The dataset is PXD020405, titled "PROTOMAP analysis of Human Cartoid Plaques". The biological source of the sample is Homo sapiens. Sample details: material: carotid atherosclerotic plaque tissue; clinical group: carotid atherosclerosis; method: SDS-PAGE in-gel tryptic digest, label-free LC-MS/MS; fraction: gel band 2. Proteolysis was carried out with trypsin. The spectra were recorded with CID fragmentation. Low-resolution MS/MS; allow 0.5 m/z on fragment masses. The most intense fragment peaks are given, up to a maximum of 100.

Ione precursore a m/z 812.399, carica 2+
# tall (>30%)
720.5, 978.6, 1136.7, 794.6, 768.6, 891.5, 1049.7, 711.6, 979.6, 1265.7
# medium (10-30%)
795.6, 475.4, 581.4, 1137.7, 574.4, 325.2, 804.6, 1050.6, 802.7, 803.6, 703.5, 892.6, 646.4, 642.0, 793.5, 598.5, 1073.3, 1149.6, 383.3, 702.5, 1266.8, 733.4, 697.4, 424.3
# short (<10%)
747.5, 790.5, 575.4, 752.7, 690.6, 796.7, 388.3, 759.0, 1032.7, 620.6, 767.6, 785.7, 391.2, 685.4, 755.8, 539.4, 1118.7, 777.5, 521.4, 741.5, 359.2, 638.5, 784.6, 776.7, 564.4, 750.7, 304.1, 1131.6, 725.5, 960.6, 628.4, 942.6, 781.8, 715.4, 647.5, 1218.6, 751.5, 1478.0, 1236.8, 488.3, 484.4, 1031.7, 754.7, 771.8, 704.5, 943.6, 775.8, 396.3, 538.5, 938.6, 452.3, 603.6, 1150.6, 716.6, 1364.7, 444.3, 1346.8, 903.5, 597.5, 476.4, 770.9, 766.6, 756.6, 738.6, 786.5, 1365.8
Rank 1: LAC(+71.04)ESASSTEVSGALK
Certainty: fairly high
Alternatives: none
Chemical formula: C66H114N18O27S | Explained intensity: 54% | Backbone bonds with an ion: 12 of 15 | Residues the ladder does not order: L1-A2, G13-A14, L15-K16
Explained peaks: 720.5 (y14 2+); 978.6 (y10); 1136.7 (y12); 891.5 (y9); 1049.7 (y11); 711.6 (y14-H2O 2+); 979.6 (y10 iso1); 1265.7 (y13); 475.4 (y5); 1137.7 (y12 iso1); 574.4 (y6); 804.6 (y8); 703.5 (y7); 892.6 (y9 iso1); 646.4 (b6); 1149.6 (b11); 1266.8 (y13 iso1); 733.4 (b7); 575.4 (b5); 388.3 (y4); 1032.7 (y11-NH3); 1118.7 (y12-H2O); 359.2 (b3); 1131.6 (b11-H2O); 960.6 (y10-H2O); 628.4 (b6-H2O); 715.4 (b7-H2O); 647.5 (b6 iso1); 1218.6 (b12-H2O); 1236.8 (b12); 488.3 (b4); 1031.7 (y11-H2O); 704.5 (y7 iso1); 1150.6 (b11 iso1); 1364.7 (b14); 1346.8 (b14-H2O); 903.5 (b9-H2O); 476.4 (y5 iso1); 1365.8 (b14 iso1)